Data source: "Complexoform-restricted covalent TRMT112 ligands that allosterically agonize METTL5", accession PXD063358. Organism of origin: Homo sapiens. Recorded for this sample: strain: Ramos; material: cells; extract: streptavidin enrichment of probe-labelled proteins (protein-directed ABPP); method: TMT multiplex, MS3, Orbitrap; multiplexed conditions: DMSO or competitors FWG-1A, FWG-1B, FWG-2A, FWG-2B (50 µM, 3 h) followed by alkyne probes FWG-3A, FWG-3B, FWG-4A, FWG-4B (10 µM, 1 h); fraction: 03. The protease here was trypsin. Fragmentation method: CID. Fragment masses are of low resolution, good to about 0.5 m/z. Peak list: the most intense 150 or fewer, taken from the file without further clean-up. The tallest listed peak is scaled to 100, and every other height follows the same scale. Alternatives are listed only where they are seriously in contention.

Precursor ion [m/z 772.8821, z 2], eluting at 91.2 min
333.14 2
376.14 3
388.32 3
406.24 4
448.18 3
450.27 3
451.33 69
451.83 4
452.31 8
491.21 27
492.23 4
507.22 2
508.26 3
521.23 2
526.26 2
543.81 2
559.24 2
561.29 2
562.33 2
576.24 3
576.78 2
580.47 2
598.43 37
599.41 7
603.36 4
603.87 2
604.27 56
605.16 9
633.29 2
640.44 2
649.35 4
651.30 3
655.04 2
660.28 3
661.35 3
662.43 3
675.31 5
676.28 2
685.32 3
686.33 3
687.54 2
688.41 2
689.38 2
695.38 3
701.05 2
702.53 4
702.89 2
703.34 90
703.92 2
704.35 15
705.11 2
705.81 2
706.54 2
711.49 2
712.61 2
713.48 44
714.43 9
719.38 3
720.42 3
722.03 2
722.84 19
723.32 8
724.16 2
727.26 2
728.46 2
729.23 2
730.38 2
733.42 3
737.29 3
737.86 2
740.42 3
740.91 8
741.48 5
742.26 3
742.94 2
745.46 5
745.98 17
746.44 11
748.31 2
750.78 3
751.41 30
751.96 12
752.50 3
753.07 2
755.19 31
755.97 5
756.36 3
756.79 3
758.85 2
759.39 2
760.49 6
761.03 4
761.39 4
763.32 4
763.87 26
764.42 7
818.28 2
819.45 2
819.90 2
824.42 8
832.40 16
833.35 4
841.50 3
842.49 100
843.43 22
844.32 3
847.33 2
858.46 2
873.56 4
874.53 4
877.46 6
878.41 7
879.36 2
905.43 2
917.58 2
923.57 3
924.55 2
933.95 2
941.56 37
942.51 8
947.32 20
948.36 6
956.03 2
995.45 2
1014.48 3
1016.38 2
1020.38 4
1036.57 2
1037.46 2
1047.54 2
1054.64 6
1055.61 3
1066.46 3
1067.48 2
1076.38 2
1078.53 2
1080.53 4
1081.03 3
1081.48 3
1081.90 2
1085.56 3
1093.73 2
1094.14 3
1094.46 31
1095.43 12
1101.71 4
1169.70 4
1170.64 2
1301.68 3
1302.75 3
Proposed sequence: NM[Oxidation]QDVVEDFK[TMTpro]
Confidence: very strong
Mods: oxidation on M2 and a TMTpro tag on K10
Elemental formula: C60[13C]7H106N14[15N]2O23S
Calculated monoisotopic mass: 1543.7513 Da
Precursor mass error: -1.1 ppm
Matched intensity: 55%
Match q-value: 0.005
Organism: Homo sapiens
Observed mass: 1543.750 Da
Matched peaks:
451.33 y1
598.43 y2
599.41 y2+i
604.27 b5
605.16 b5+i
685.32 b6-H2O
703.34 b6
713.48 y3
714.43 y3+i
763.87 p-H2O^2
824.42 y4-H2O
832.40 b7
833.35 b7+i
842.49 y4
843.43 y4+i
923.57 y5-H2O
941.56 y5
942.51 y5+i
947.32 b8
948.36 b8+i
1094.46 b9
1095.43 b9+i